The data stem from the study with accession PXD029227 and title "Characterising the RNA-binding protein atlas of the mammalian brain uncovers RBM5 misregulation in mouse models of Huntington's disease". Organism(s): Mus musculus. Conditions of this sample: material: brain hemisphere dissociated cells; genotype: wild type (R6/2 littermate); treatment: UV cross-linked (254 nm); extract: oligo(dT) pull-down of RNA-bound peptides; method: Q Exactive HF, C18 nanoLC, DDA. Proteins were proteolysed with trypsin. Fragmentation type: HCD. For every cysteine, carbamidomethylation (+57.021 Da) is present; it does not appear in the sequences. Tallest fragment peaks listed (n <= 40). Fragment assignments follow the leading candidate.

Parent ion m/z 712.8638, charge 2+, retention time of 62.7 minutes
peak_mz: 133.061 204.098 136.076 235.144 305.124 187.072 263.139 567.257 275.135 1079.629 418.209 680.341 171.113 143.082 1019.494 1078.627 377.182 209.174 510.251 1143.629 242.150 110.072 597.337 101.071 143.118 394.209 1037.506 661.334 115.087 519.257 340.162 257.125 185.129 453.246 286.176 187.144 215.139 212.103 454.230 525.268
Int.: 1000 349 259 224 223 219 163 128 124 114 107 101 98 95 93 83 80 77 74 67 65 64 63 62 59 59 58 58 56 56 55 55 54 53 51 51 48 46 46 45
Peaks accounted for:
- 101.071: imm. Q
- 115.087: internal AA-CO
- 133.061: y1
- 136.076: imm. Y
- 143.082: internal AA
- 185.129: internal IA
- 187.072: y2-NH3
- 187.144: internal TI-CO
- 204.098: y2
- 215.139: internal TI
- 235.144: a2
- 242.150: internal IQ
- 257.125: y3-H2O
- 263.139: b2
- 275.135: y3
- 286.176: internal TIA
- 305.124: internal NW[Trp->Kynurenin]
- 377.182: b3
- 418.209: internal NW[Trp->Kynurenin]I
- 567.257: b4
- 680.341: b5
- 1019.494: b8-H2O
- 1037.506: b8
Best hit: YVNW[Trp->Kynurenin]IQQTIAAN, probable
Calculated mass: 1423.7096 Da
Error: +2.4 ppm
Neutral mass: 1423.713 Da
Order not shown by the fragments: Y1-V2, Q6-T8